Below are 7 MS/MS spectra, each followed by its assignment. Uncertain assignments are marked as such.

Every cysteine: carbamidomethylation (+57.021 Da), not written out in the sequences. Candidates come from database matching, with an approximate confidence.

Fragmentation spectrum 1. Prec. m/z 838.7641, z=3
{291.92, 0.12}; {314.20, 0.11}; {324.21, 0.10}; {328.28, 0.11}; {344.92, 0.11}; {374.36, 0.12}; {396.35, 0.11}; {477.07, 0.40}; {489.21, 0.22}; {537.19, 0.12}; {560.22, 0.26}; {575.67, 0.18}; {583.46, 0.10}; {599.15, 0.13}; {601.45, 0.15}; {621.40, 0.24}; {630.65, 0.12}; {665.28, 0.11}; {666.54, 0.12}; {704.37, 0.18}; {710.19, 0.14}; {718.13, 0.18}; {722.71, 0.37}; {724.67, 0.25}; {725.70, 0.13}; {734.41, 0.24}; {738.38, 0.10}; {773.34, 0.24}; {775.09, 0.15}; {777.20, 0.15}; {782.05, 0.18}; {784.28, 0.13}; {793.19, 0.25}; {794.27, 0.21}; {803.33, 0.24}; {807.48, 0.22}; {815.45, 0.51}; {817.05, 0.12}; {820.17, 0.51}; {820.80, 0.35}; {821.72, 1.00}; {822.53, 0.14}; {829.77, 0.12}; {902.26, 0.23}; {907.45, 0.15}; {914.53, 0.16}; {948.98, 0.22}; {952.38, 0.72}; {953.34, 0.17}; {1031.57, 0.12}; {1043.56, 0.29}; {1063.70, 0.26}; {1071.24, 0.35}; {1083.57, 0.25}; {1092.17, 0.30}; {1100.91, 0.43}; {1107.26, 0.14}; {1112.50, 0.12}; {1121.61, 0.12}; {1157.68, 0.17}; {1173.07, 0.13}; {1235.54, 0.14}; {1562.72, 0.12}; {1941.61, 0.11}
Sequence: unassigned

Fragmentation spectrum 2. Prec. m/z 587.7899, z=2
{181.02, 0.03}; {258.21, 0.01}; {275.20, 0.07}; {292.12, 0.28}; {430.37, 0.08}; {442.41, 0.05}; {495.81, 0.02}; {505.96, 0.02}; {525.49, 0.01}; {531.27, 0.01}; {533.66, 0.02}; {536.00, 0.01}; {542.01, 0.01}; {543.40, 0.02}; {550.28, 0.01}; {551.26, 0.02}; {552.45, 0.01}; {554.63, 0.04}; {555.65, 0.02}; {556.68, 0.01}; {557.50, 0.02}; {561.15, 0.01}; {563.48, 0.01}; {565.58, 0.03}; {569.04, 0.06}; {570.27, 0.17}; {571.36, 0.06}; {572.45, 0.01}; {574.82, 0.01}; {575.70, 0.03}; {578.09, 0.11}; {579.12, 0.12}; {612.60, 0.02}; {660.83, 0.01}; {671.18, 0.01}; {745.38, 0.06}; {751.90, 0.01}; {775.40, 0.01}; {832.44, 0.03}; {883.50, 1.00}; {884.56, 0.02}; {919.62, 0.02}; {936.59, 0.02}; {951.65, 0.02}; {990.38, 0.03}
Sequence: YQPDQIPADK, 80%
Peak labels:
mz,ion
275.20,b2-NH3
292.12,b2
430.37,y4
442.41,y8++
579.12,p-H2O++
745.38,b6
883.50,y8
884.56,y8 isotope

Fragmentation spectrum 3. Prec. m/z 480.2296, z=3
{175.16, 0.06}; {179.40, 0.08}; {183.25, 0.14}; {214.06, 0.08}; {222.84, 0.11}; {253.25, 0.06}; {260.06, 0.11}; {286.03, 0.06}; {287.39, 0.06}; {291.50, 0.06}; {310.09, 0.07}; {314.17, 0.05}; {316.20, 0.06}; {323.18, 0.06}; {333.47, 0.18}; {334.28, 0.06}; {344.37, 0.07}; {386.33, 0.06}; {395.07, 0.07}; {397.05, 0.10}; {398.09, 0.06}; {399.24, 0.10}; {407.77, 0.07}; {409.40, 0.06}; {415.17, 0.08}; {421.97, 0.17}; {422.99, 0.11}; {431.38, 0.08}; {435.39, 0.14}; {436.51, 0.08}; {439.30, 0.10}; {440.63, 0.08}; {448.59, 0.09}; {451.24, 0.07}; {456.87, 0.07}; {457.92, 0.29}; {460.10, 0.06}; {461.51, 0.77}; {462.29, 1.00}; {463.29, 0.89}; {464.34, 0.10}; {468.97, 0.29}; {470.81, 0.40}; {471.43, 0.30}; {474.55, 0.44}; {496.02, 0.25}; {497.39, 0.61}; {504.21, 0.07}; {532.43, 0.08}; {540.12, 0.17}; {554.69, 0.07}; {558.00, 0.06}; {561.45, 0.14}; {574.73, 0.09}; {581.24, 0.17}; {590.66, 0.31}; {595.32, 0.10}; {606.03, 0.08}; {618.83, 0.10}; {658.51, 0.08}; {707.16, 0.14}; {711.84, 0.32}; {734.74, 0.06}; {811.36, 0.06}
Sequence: not identified

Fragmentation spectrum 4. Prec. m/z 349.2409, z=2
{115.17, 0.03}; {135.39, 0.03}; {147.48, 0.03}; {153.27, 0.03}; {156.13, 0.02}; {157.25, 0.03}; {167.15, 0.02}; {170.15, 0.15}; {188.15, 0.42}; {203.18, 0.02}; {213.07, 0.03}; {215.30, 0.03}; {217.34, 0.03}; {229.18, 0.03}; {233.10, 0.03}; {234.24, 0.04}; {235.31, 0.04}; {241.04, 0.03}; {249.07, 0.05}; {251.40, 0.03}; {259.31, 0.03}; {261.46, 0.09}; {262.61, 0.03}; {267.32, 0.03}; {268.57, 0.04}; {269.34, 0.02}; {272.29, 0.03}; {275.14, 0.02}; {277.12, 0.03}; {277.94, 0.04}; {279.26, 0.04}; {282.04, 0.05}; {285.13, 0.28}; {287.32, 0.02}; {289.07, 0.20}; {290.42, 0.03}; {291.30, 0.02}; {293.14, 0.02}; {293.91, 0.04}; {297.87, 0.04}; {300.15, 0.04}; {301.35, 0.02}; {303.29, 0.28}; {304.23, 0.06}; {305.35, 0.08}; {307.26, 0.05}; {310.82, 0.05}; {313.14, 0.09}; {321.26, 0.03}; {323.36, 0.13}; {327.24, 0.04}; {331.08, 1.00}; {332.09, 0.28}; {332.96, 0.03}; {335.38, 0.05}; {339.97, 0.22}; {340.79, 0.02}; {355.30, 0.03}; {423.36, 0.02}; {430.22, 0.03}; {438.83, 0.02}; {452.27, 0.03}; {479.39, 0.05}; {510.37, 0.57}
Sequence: not identified

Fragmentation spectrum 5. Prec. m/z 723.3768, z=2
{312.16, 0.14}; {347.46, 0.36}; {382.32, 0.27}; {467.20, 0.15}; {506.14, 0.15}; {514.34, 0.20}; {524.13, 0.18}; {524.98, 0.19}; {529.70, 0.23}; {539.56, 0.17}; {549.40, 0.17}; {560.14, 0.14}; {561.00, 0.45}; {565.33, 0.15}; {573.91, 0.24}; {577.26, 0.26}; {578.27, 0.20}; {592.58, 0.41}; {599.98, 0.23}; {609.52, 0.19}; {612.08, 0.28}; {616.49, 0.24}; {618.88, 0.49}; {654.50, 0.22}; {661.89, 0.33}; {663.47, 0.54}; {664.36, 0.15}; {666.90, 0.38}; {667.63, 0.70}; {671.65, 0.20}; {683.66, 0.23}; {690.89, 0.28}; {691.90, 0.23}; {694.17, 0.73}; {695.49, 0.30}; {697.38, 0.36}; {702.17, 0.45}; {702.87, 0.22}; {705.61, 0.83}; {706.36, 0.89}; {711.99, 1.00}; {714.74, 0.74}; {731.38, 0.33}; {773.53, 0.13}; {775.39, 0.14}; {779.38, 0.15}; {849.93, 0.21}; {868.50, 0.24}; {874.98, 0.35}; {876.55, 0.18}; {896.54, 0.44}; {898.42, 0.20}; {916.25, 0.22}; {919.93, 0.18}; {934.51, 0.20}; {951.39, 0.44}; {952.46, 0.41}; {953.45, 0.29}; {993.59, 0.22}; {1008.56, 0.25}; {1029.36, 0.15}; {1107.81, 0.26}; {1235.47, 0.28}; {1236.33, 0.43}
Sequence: not identified

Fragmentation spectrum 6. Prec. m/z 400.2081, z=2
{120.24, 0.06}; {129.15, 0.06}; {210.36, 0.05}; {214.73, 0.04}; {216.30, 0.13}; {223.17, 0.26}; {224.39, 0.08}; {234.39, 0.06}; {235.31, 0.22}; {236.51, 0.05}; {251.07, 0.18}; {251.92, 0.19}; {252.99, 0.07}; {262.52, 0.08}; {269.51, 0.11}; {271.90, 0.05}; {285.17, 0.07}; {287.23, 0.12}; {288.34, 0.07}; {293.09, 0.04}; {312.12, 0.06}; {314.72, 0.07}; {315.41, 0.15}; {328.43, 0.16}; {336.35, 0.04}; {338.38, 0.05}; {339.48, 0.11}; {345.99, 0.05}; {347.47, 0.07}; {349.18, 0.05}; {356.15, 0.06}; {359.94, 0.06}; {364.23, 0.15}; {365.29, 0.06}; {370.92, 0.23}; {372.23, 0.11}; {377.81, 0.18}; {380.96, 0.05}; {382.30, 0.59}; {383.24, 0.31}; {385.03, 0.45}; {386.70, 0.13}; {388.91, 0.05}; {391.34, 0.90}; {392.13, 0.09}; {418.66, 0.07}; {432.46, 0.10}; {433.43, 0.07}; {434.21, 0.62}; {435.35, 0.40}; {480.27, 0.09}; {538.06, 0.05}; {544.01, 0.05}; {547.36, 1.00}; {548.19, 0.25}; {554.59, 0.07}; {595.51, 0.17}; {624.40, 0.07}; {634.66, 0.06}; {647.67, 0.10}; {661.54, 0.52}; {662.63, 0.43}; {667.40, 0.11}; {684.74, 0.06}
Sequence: unassigned

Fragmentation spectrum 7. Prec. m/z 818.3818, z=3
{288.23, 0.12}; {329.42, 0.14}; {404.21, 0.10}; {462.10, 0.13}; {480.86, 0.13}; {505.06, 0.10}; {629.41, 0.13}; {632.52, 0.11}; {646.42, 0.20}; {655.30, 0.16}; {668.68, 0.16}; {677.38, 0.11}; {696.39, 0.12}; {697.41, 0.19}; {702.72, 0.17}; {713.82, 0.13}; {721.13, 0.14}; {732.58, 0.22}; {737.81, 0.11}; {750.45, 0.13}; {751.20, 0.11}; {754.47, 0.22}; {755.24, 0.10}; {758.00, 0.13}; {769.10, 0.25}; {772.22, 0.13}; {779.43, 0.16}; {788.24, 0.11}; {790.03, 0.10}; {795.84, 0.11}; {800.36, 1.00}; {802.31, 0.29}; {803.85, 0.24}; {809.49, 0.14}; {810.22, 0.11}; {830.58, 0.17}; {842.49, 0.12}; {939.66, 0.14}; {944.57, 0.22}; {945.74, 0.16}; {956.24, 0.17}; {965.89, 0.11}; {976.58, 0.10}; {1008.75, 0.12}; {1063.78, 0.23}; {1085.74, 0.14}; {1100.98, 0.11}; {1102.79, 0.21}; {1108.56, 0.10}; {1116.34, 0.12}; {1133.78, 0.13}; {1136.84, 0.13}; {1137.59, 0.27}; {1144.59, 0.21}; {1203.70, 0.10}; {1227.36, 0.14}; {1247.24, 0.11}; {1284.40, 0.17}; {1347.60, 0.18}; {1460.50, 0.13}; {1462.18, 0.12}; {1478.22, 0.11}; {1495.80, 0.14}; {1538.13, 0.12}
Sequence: no peptide assigned

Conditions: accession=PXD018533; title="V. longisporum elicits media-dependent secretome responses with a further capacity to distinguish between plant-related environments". The material is from Verticillium longisporum. The study compares the secreted proteins (exoproteome) of the vascular plant pathogen Verticillium longisporum grown in different media, including non-plant media, pectin-rich simulated xylem medium and xylem sap extracted from Brassica napus. Pre-grown mycelium was shifted into each medium for four days, and supernatant proteins were analysed by gel-based label-free LC-MS/MS. The sample: strain: Vl43; material: culture supernatant (exoproteome); medium: simulated xylem medium; time: 4 days in test medium after 4 days pre-culture. The protein sample was treated with trypsin for digestion. Instrument: LTQ Orbitrap Velos; fragmentation: CID. Fragment masses are of low resolution, good to about 0.5 m/z.